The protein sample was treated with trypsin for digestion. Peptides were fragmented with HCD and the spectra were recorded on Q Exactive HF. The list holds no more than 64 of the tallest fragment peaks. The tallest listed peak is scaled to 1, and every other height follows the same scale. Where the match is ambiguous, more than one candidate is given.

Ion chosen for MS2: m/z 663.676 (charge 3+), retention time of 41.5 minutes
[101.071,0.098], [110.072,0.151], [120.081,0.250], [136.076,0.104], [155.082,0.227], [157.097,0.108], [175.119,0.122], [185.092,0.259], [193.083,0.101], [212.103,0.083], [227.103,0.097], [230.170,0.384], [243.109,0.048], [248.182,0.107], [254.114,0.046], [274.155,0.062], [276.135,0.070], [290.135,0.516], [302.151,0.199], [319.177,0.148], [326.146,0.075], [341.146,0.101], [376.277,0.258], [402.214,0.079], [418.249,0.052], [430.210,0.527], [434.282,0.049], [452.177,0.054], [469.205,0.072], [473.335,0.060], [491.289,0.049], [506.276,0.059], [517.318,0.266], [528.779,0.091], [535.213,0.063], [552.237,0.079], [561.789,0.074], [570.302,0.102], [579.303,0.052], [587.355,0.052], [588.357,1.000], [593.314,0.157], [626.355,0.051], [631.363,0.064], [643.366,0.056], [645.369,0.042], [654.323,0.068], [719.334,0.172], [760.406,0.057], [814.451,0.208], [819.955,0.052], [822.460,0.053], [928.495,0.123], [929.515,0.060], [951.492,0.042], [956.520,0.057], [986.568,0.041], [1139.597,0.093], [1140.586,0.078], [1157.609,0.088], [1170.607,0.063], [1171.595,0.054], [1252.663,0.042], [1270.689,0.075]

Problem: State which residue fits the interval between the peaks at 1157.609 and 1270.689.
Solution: The match is leucine or isoleucine (L/I): gap 113.080, residue mass 113.084.

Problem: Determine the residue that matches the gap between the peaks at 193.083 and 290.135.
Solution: Here the gap is 97.052, a match for proline (P) with its residue mass of 97.053.

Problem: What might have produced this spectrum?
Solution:
1. (+229.16)-STVAPENQTIPGFQPSS, 99%

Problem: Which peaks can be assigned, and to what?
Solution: 101.071 -> imm Q; 120.081 -> imm F; 193.083 -> y2; 230.170 -> intact tag; 290.135 -> y3; 302.151 -> internal PGF; 341.146 -> internal PEN; 418.249 -> b2; 430.210 -> internal PGFQ; 469.205 -> internal PENQ; 517.318 -> b3; 588.357 -> b4; 719.334 -> y7; 814.451 -> b6; 928.495 -> b7; 1139.597 -> b9-H2O; 1140.586 -> b9-NH3; 1157.609 -> b9; 1252.663 -> b10-H2O; 1270.689 -> b10

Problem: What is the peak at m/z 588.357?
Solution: m/z 588.357 is b4: the first 4 residues (STVA), charge 1+.